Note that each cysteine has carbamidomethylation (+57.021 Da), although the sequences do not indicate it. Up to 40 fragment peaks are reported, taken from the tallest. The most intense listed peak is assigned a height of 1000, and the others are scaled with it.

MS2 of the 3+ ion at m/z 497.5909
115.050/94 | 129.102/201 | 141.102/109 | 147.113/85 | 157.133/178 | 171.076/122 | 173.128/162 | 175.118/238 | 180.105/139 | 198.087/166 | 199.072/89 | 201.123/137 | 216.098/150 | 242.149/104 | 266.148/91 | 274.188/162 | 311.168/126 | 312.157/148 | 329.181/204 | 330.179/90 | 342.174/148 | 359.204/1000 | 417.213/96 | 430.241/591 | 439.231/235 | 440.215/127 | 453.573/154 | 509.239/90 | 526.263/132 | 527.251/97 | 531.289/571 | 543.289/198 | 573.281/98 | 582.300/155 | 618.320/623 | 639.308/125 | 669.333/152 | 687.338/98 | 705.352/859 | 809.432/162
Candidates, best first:
  QSLQSK[GG]SSTAPSR, confident
Formula: C59H103N21O24
Calculated mass: 1489.7485 Da
Precursor mass error: +1.6 ppm
Matched intensity: 75%
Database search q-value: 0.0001
Protein match: Ubiquitin carboxyl-terminal hydrolase 4 (Usp4, P35123)
Taxon: Mus musculus
Residues the ladder does not order: Q1-S2, Q4-K6, P11-S12
Ions assigned: internal SL-CO 173.128, y1 175.118, y3++ 180.105, b2-H2O 198.087, b2-NH3 199.072, internal SL 201.123, b2 216.098, internal LQ 242.149, y5++ 266.148, b3-H2O 311.168, b3-NH3 312.157, b3 329.181, internal SK[GG] 330.179, y3-NH3 342.174, y3 359.204, y4 430.241, b4-H2O 439.231, b4-NH3 440.215, b5-H2O 526.263, b5-NH3 527.251, y5 531.289, y10-NH3++ 573.281, y6 618.320, y7-H2O 687.338, y7 705.352

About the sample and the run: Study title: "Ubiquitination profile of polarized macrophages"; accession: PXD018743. The sample under study is from Mus musculus. Experimental condition: material: macrophages; treatment: lipopolysaccharide; extract: K-ε-GG ubiquitin remnant peptide enrichment. Digested with trypsin. Fragment spectra were generated by HCD and measured on Q Exactive.